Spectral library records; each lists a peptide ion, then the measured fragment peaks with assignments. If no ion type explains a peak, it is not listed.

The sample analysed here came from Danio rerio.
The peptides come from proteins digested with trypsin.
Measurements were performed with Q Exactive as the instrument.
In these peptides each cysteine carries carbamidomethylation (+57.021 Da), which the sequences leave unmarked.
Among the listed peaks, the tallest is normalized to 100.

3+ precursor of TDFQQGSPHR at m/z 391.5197
peak_mz: 792.371 rel: 7 annotation: y7-NH3
peak_mz: 681.341 rel: 21 annotation: y6
peak_mz: 664.319 rel: 5 annotation: y6-NH3
peak_mz: 553.283 rel: 22 annotation: y5
peak_mz: 496.264 rel: 7 annotation: y4
peak_mz: 474.197 rel: 4 annotation: b4-H2O
peak_mz: 409.230 rel: 30 annotation: y3
peak_mz: 396.694 rel: 4 annotation: y7-NH3(2+)
peak_mz: 396.197 rel: 5 annotation: y7-H2O(2+)
peak_mz: 332.662 rel: 3 annotation: y6-NH3(2+)
peak_mz: 332.169 rel: 4 annotation: y6-H2O(2+)
peak_mz: 312.178 rel: 7 annotation: y2
peak_mz: 217.081 rel: 16 annotation: b2
peak_mz: 205.119 rel: 6 annotation: y3(2+)
peak_mz: 199.071 rel: 4 annotation: b2-H2O
peak_mz: 189.087 rel: 17 annotation: a2
peak_mz: 175.119 rel: 40 annotation: y1
peak_mz: 158.093 rel: 4 annotation: y1-NH3
peak_mz: 120.081 rel: 100 annotation: immonium F
peak_mz: 112.087 rel: 6 annotation: immonium R-NH3
peak_mz: 110.072 rel: 22 annotation: immonium H
peak_mz: 101.071 rel: 26 annotation: immonium Q
peak_mz: 88.040 rel: 9 annotation: immonium D
peak_mz: 84.045 rel: 48 annotation: immonium Q-NH3
Est. probability: 0.99

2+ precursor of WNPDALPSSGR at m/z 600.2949
peak_mz: 899.456 rel: 61 annotation: y9
peak_mz: 802.401 rel: 17 annotation: y8
peak_mz: 687.378 rel: 30 annotation: y7
peak_mz: 616.343 rel: 9 annotation: y6
peak_mz: 503.256 rel: 61 annotation: y5
peak_mz: 301.128 rel: 9 annotation: b2
peak_mz: 284.125 rel: 21 annotation: PDA internal
peak_mz: 284.102 rel: 34 annotation: b2-NH3
peak_mz: 175.119 rel: 25 annotation: y1
peak_mz: 159.091 rel: 60 annotation: immonium W
peak_mz: 88.040 rel: 9 annotation: immonium D
peak_mz: 87.056 rel: 16 annotation: immonium N
peak_mz: 86.097 rel: 100 annotation: immonium L/I
Est. probability: 0.99